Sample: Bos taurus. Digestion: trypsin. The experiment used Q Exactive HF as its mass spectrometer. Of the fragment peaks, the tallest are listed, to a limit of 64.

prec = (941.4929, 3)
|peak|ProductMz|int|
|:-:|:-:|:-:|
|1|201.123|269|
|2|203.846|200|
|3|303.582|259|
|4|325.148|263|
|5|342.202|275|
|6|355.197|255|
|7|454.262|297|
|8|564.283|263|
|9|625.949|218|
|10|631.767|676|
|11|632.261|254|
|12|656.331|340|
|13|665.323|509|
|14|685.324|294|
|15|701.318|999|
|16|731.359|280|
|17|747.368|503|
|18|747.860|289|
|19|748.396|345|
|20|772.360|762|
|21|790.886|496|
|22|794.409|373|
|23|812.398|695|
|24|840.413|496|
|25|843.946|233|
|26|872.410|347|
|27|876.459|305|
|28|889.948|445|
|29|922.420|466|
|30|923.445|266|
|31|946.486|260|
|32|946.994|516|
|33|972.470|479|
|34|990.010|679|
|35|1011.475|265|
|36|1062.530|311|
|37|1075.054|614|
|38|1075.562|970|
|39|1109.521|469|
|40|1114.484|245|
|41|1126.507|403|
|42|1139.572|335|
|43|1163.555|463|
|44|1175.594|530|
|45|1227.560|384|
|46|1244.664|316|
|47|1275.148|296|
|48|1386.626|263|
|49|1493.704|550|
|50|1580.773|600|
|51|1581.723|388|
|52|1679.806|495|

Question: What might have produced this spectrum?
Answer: TATSLAEGLSLVVSPSSIHTVAPENEGR (secure)

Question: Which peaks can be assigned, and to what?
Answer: 701.318 y6+; 772.360 y7+; 972.470 y9+; 1109.521 y10+; 1493.704 y14+; 747.368 y14++; 1580.773 y15+; 790.886 y15++; 1679.806 y16+; 840.413 y16++; 889.948 y17++; 946.486 y18++; 990.010 y19++; 1075.054 y21++; 1139.572 y22++; 1275.148 y25++; 731.359 b8+; 656.331 b7-H2O+; 946.994 y18++ isotope; 1075.562 y21++ isotope
Likely also present: LDWSHNFTNM[Oxidation]LGYTDAQFTELM[Oxidation]R (3+), giving 665.323 y5+; 812.398 y6+; 1126.507 y9+; 1227.560 y10+